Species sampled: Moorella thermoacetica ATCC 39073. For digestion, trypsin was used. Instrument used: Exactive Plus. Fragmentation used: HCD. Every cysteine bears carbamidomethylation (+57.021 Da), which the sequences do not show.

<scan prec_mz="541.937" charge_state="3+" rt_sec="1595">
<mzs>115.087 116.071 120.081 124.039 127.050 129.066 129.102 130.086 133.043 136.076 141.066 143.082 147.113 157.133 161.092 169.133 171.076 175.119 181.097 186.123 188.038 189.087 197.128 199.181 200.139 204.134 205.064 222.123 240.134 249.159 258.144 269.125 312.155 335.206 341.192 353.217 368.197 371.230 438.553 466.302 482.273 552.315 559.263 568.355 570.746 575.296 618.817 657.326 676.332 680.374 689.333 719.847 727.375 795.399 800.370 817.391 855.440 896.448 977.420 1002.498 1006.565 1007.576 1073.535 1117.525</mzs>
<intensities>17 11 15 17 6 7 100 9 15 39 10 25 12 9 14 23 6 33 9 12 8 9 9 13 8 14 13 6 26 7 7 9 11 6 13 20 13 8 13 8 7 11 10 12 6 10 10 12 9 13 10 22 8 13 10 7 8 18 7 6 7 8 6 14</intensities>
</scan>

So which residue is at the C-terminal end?
K = lysine.

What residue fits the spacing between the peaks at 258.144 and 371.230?
The separation is 113.086, consistent with leucine or isoleucine (L/I) at residue mass 113.084.

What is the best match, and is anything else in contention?
EKIIYCQNSFHGK, high, 99%

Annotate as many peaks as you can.
120.081 -> F immonium, 129.102 -> y1-H2O, 130.086 -> y1-NH3, 133.043 -> C(cam) immonium, 136.076 -> Y immonium, 147.113 -> y1, 186.123 -> y2-H2O, 204.134 -> y2, 240.134 -> b2-H2O, 258.144 -> b2, 341.192 -> y3, 353.217 -> b3-H2O, 371.230 -> b3, 466.302 -> b4-H2O, 570.746 -> y9²⁺, 575.296 -> y5, 689.333 -> y6, 800.370 -> y7-NH3, 817.391 -> y7, 977.420 -> y8

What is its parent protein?
Aminotransferase (Moth_1785, Q2RHK3), residues 144 to 156 (not unique: other genes encoding it, 2).

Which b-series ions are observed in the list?
b2 and b3.

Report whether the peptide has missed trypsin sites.
The enzyme failed to cut after K2, giving a count of 1.

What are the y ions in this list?
y1, y2, y3, y5, y6, y7, y8 and y9.